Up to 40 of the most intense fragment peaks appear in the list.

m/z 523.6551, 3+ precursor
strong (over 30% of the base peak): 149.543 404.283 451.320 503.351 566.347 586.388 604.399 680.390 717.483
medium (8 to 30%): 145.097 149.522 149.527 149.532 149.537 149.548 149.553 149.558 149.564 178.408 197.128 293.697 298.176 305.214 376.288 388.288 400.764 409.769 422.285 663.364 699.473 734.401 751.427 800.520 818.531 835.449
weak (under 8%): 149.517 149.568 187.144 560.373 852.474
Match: [+304.2071]-VVTLTANDK[+304.2071]
Reliability: confident
Modified residues: a TMTpro tag on the N-terminus and a TMTpro tag on K9
Chemical formula: C57[13C]14H123N13[15N]4O21
Explained intensity: 65%
Protein match: Transmembrane 7 superfamily member 3 (TM7SF3, Q9NS93)
Protein positions: 231-239
Taxon: Homo sapiens
Observed mass: 1567.943 Da
Residues whose order the peaks leave open: none
Ion assignments: tag ion at 305.21 | a1 at 376.29 | b1 at 404.28 | y1 at 451.32 | b2 at 503.35 | y2 at 566.35 | b3-18 at 586.39 | b3 at 604.40 | y3-17 at 663.36 | y3 at 680.39 | b4-18 at 699.47 | b4 at 717.48 | y4-17 at 734.40 | y4 at 751.43 | b5-18 at 800.52 | b5 at 818.53 | y5-17 at 835.45 | y5 at 852.47

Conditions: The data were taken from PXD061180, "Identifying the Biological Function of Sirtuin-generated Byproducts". The biological source of the sample is Homo sapiens. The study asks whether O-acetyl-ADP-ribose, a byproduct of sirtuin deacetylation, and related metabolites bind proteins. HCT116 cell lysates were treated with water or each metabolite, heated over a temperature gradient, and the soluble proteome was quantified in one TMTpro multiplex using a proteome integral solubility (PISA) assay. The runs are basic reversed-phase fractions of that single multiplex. Sample details: strain: HCT116; material: cell lysate; extract: soluble fraction after 48-58 °C heat gradient; multiplexed treatments: water control, O-acetyl-ADP-ribose, ADP-ribose, nicotinamide, NAD, AMP (1 mM each). Protease for the digest: trypsin. Setup: Orbitrap Fusion Lumos, HCD.